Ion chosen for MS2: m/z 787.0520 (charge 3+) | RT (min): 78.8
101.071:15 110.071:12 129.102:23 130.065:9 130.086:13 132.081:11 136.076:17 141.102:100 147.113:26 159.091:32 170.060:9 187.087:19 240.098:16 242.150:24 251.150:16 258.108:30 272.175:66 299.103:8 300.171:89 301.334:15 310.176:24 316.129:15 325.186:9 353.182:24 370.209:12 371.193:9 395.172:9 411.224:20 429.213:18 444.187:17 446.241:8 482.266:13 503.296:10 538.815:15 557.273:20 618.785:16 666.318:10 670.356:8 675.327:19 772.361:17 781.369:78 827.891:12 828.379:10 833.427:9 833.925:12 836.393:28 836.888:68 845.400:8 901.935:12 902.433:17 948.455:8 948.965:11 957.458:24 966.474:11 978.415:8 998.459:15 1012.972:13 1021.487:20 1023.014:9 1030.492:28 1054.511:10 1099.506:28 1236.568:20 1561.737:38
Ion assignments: Q immonium at 101.071, H immonium at 110.071, y(1)-H2O at 129.102, y(1)-NH3 at 130.086, Y immonium at 136.076, y(1) at 147.113, W immonium at 159.091, EQ-H2O internal at 240.098, QI internal at 242.150, LH internal at 251.150, EQ internal at 258.108, a(2) at 272.175, b(2) at 300.171, y(2) at 310.176, WE internal at 316.129, EQI-H2O internal at 353.182, QIQ internal at 370.209, EQI internal at 371.193, y(3) at 411.224, b(3) at 429.213, WEQ internal at 444.187, y(4) at 482.266, b(4) at 557.273, y(11)^2 at 618.785, b(5) at 670.356, y(12)^2 at 675.327, y(14)-H2O^2 at 772.361, y(14)^2 at 781.369, y(15)-H2O^2 at 836.393, y(15)-NH3^2 at 836.888, y(15)^2 at 845.400, y(16)^2 at 901.935, y(16)^2+i at 902.433, y(17)-NH3^2 at 957.458, y(9) at 998.459, y(18)-H2O^2 at 1021.487, y(18)^2 at 1030.492, y(10) at 1099.506, y(11) at 1236.568, y(14) at 1561.737
Leading candidate: IWEQIQPDLHTNAECVATYK
ID confidence: near certain
Molecular formula: C105H159N27O33S; Bond coverage: 13 of 19; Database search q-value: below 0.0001; Protein: Aminoacyl tRNA synthase complex-interacting multifunctional protein 1 (Aimp1, P31230); Protein positions: 268-287; Species: Mus musculus; Precursor neutral mass: 2358.134 Da

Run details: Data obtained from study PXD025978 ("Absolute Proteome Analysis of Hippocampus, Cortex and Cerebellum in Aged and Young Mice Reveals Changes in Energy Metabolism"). Sample organism: Mus musculus. Experimental condition: strain: C57BL/10J; extract: SDS lysate, MED FASP LysC and trypsin digest. Digested with trypsin. The spectra come from Q Exactive HF, and fragmentation was by HCD.